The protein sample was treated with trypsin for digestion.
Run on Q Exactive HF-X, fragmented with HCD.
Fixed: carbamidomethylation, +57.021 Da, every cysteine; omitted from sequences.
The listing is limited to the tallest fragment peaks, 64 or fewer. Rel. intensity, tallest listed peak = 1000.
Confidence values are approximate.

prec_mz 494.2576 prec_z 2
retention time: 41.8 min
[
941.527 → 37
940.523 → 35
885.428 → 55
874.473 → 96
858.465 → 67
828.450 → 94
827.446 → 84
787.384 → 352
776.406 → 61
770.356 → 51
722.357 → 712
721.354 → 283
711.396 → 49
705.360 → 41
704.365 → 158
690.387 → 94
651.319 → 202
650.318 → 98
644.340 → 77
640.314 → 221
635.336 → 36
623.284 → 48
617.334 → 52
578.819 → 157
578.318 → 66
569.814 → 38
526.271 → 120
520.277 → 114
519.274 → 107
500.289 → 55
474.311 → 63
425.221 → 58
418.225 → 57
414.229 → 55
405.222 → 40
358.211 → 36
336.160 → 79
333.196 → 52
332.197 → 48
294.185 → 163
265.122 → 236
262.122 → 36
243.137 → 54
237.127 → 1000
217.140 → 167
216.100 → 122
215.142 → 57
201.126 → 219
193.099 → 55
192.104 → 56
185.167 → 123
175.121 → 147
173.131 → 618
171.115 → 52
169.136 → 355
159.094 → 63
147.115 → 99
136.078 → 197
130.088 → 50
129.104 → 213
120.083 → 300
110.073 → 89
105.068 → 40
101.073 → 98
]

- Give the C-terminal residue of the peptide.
  Arginine [R].

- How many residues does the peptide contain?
  8 residues in total.

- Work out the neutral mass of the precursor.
  The value is 986.501 Da, the product of (m/z − 1.00728) and 2.

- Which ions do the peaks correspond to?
  175.121: y1 +R | 425.221: y3 +YS | 526.271: y4 +T | 640.314: y5 +N | 787.384: y6 +F | 201.126: b2 +SL | 623.284: y5-NH3 | 770.356: y6-NH3 | 173.131: a2 | 120.083: imm. F | 136.078: imm. Y

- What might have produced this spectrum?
  SLFNTYSR
Chance of being right: 99%
Probable co-eluting peptide: TYAMTGWR/2 at m/z 493.24, with 265.122: b2 | 336.160: b3 | 418.225: y3 | 519.274: y4 | 650.318: y5 | 721.354: y6